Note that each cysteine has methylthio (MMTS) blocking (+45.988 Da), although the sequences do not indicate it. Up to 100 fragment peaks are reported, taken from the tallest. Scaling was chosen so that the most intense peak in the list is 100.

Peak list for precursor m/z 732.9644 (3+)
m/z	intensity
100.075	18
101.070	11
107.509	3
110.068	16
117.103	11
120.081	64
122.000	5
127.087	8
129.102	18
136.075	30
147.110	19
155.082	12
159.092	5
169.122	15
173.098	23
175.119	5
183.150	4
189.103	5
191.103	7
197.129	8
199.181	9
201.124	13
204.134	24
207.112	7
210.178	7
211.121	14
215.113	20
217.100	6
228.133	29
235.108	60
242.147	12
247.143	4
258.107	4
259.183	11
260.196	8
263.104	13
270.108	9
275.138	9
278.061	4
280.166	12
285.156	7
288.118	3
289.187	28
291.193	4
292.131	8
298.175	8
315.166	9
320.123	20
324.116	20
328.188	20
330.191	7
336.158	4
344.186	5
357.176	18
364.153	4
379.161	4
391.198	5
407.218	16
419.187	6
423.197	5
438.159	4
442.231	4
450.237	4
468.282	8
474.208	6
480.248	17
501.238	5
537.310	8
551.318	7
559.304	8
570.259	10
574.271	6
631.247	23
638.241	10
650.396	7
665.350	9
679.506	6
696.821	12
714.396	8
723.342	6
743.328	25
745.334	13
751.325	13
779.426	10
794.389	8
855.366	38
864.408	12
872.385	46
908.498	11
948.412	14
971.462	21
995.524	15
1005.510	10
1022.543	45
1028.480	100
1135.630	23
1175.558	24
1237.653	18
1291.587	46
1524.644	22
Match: FSYQM[+15.9949]PGGCYHILAQDCR, probable
Modifications: oxidation on M5
Elemental formula: C93H137N25O27S5
Monoisotopic mass: 2195.8719 Da
Error: -0.3 ppm
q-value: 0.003
Measured neutral mass: 2195.871 Da
Annotation:
175.119  y1 +R
324.116  y2 +C
638.241  y5 +AQD
751.325  y6 +L
864.408  y7 +I
501.238  y8^2 +H
235.108  b2 +FS
217.100  b2-H2O
207.112  a2
101.070  Q immonium
120.081  F immonium
136.075  Y immonium

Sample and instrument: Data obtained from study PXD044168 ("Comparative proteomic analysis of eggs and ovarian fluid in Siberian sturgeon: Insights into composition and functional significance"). The material is from Acipenser baerii. Enzyme used for proteolysis: trypsin. The measurements were made on Orbitrap Exploris 480.